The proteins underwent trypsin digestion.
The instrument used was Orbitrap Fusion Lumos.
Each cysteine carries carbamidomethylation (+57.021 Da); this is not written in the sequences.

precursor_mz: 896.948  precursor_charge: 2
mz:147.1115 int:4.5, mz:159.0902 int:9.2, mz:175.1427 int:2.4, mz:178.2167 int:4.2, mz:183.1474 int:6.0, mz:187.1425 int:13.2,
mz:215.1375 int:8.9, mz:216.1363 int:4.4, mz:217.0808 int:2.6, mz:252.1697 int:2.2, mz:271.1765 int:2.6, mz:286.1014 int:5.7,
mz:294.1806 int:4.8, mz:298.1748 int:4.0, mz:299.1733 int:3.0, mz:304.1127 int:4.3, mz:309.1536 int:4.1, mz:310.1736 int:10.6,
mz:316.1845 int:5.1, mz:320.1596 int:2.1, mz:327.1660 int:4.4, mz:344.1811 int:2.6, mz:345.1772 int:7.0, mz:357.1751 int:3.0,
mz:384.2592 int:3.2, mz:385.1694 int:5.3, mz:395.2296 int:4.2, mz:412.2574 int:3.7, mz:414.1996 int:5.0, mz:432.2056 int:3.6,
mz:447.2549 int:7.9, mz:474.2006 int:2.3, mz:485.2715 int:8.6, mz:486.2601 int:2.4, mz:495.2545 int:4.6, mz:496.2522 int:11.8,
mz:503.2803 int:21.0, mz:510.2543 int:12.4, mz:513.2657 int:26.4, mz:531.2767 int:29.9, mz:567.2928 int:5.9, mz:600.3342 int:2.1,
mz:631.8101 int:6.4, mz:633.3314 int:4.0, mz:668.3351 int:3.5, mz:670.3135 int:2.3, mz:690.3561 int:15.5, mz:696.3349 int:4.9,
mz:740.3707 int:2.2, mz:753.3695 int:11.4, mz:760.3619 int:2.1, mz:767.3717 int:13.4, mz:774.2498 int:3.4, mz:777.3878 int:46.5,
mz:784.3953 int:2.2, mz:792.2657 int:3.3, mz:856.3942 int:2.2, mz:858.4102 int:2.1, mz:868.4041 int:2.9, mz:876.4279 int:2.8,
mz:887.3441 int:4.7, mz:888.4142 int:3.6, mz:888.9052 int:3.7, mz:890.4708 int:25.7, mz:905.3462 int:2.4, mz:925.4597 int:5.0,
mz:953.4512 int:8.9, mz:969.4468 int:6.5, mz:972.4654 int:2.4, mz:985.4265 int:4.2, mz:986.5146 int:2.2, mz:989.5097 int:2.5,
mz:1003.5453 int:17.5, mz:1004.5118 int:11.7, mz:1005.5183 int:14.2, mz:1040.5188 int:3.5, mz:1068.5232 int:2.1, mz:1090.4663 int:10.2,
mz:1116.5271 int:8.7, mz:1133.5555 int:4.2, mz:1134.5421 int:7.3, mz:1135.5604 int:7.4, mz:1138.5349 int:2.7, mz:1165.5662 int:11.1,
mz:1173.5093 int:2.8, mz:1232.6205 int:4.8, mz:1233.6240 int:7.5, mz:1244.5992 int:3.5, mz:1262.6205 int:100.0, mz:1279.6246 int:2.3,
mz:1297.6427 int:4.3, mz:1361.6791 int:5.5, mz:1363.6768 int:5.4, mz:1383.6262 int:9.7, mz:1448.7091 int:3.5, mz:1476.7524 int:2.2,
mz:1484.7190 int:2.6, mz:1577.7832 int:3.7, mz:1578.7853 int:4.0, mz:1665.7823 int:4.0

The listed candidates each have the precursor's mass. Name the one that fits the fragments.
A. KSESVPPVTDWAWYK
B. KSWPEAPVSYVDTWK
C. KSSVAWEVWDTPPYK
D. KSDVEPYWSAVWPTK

A

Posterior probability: 99%
Assignments:
147.1115 → y1
159.0902 → imm. W
216.1363 → b2
286.1014 → internal SES-H2O
294.1806 → internal VPP
298.1748 → internal PVT
304.1127 → internal SES
310.1736 → y2
327.1660 → b3-H2O
345.1772 → b3
395.2296 → internal PPVT
414.1996 → b4-H2O
432.2056 → b4
474.2006 → internal TDWA
496.2522 → y3
503.2803 → a5
510.2543 → internal PPVTD
513.2657 → b5-H2O
531.2767 → b5
567.2928 → y4
631.8101 → y10++
696.3349 → internal PPVTDW
753.3695 → y5
868.4041 → y6
969.4468 → y7
1040.5188 → b10
1068.5232 → y8
1165.5662 → y9
1244.5992 → y10-H2O
1262.6205 → y10
1279.6246 → b12-H2O
1297.6427 → b12
1361.6791 → y11
1448.7091 → y12
1577.7832 → y13
1578.7853 → y13 isotope